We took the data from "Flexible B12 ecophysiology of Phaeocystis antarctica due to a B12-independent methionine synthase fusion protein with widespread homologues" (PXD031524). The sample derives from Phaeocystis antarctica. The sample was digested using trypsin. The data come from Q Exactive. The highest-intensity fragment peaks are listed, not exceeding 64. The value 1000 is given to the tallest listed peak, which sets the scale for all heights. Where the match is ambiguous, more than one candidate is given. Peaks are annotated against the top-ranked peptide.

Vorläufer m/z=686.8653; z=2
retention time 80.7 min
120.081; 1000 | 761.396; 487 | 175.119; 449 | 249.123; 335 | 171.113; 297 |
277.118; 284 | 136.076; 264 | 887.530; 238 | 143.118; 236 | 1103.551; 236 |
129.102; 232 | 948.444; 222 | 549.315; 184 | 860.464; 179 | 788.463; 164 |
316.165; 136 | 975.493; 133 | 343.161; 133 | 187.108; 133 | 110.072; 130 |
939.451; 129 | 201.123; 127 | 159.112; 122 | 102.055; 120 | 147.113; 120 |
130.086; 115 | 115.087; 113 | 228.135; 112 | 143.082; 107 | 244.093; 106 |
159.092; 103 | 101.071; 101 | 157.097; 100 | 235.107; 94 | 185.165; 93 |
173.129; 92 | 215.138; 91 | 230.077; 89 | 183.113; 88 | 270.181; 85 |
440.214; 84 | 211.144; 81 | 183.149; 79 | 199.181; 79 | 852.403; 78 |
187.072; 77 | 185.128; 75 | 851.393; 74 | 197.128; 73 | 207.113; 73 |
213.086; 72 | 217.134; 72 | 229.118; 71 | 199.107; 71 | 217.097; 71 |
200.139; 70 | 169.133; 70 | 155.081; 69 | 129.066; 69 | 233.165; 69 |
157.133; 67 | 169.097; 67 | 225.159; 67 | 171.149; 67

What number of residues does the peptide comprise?
13 residues.

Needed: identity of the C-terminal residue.
R (arginine).

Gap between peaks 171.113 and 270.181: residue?
The spacing of 99.068 matches valine (V), whose residue mass is 99.068.

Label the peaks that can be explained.
120.081,immonium F
143.118,a2
171.113,b2
175.119,y1
228.135,internal-VGA
244.093,internal-GAD
270.181,b3
343.161,internal-VGAD
549.315,y4
761.396,y6
860.464,y7
975.493,y8
1103.551,y10

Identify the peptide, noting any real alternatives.
GLVGADVPDFLNR
Estimated confidence: secure, 99%
Not ruled out: none found

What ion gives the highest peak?
Peak m/z 120.081 -> immonium F: the immonium ion of phenylalanine.

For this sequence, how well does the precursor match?
Compared with the calculated m/z (686.8646), the error amounts to +1.0 ppm.